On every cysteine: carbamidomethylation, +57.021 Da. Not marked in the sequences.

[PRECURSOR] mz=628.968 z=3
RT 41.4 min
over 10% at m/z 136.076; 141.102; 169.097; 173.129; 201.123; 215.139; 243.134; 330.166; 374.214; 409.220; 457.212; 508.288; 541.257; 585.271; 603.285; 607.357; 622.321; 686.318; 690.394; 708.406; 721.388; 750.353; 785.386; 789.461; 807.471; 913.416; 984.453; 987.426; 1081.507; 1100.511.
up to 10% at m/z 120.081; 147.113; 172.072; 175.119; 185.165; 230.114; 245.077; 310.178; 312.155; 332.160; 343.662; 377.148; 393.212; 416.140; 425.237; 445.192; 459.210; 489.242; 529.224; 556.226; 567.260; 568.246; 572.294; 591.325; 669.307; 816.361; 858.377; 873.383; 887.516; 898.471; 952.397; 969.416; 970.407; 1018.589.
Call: IESLEDEGNIVTQM(+15.99)YK
Match probability: 99%
Next best: none in contention
Modified residues: oxidation on M14; Calculated monoisotopic mass: 1883.8823 Da; Backbone bonds with an ion: 12 of 15; Source protein: Dynein axonemal heavy chain 6 (DNAH6, Q9C0G6); Protein positions: 744-759; Protein's organism: Homo sapiens; Measured neutral mass: 1883.882 Da; Order taken from the database: I1-E2, L4-E5, D6-E7
Explained peaks: {"y1": 147.11, "y2": 310.18, "y3": 457.21, "y4": 585.27, "y5": 686.32, "y5(2+)": 343.66, "y6": 785.39, "y7": 898.47, "b2": 243.13, "b3": 330.17, "b5": 572.29, "b7": 816.36, "b8": 873.38, "b9": 987.43, "b10": 1100.51, "y3-CH4SO": 393.21, "y4-H2O": 567.26, "y4-NH3": 568.25, "y5-CH4SO": 622.32, "y6-CH4SO": 721.39, "b3-H2O": 312.16, "b4-H2O": 425.24, "b6-H2O": 669.31, "b9-H2O": 969.42, "b9-NH3": 970.41, "a2": 215.14, "int. TQM(+15.99)": 377.15, "int. DEGN": 416.14, "int. SLED": 445.19, "int. ESLE": 459.21, "Y immonium": 136.08}

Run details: The sample under study is from Homo sapiens. Digestion enzyme: trypsin. MS2 fragmentation method: HCD.